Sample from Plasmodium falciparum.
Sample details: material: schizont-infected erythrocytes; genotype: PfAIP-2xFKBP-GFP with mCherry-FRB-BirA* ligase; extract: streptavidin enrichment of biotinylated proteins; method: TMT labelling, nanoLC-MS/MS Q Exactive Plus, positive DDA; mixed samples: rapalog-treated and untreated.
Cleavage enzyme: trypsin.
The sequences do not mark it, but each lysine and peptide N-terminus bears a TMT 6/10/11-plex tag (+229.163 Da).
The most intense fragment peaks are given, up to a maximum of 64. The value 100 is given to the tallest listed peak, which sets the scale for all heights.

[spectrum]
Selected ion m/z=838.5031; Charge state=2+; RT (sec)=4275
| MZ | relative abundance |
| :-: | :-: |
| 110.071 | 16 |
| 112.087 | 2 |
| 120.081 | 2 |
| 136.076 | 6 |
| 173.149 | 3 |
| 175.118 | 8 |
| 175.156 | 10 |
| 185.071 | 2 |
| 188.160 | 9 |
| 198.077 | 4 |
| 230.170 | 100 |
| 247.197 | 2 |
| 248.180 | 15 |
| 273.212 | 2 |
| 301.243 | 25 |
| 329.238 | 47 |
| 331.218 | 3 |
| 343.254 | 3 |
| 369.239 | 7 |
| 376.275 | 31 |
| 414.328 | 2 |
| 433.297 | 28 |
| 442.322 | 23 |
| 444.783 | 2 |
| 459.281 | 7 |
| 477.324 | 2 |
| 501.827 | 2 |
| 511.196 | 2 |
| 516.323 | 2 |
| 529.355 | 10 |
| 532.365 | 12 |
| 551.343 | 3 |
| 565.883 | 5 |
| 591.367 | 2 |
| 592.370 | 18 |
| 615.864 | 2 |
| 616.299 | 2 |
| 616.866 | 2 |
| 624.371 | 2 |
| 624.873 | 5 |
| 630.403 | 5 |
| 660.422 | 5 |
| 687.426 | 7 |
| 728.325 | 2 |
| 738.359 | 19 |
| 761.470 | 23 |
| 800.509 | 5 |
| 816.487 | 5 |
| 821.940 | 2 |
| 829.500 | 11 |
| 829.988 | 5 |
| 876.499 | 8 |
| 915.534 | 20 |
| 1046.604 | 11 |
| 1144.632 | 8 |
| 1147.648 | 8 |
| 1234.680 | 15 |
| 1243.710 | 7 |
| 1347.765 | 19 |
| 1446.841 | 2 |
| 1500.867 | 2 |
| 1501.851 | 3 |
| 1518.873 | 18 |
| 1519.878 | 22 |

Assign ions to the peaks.
mz,ion
376.275,y1
433.297,y2
532.365,y3
660.422,y4
761.470,y5
876.499,y6
1046.604,y8
1147.648,y9
1234.680,y10
1347.765,y11
329.238,b1
442.322,b2
529.355,b3
630.403,b4
687.426,b5
800.509,b6
915.534,b7
1144.632,b9
1243.710,b10
301.243,a1
414.328,a2
829.500,precursor-H2O²⁺
829.988,precursor-NH3²⁺
230.170,intact tag

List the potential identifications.
#1 VISTGLDTQVGK [almost certain]